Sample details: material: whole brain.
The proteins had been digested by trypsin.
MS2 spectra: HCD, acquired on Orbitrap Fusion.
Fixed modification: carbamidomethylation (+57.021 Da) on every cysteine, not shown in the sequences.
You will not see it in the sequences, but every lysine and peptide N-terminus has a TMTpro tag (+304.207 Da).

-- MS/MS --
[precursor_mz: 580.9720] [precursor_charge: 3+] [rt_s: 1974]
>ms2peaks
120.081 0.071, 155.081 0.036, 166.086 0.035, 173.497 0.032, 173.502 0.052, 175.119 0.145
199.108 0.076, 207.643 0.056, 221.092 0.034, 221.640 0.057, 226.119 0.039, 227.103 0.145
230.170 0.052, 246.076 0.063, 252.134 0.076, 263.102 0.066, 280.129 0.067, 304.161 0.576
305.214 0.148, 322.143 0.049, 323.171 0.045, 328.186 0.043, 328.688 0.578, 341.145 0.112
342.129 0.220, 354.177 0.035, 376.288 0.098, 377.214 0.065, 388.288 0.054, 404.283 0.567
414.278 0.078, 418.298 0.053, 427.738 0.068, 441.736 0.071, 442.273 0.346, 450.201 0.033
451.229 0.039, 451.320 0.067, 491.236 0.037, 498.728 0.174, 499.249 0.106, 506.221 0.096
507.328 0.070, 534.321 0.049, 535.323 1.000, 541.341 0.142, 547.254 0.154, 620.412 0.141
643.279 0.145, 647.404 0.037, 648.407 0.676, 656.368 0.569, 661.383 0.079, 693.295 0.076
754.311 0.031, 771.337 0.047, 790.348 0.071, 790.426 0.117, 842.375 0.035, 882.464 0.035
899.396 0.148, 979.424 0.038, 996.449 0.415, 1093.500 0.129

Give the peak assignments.
175.119 y1 +R, 304.161 y2 +E, 506.221 y4 +SD, 643.279 y5 +H, 322.143 y5 2+, 771.337 y6 +Q, 842.375 y7 +A, 899.396 y8 +G, 450.201 y8 2+, 996.449 y9 +P, 498.728 y9 2+, 1093.500 y10 +P, 547.254 y10 2+, 404.283 b1 +V, 535.323 b2 +M, 648.407 b3 +L, 754.311 y6-NH3, 979.424 y9-NH3, 376.288 a1, 507.328 a2, 620.412 a3, 155.081 int PG, 226.119 int PGA, 252.134 int PPG, 323.171 int PPGA, 354.177 int PGAQ, 451.229 int PPGAQ, 491.236 int PGAQH, 305.214 cleaved tag

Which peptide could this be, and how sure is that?
VMLPPGAQHSDER
Estimated confidence: firm

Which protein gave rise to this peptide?
Afadin (Afdn, O35889), residues 300 to 312; number of other genes with the same peptide: 1.

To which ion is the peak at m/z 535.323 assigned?
m/z 535.323 corresponds to b2, i.e. the first 2 residues (VM), charge 1+.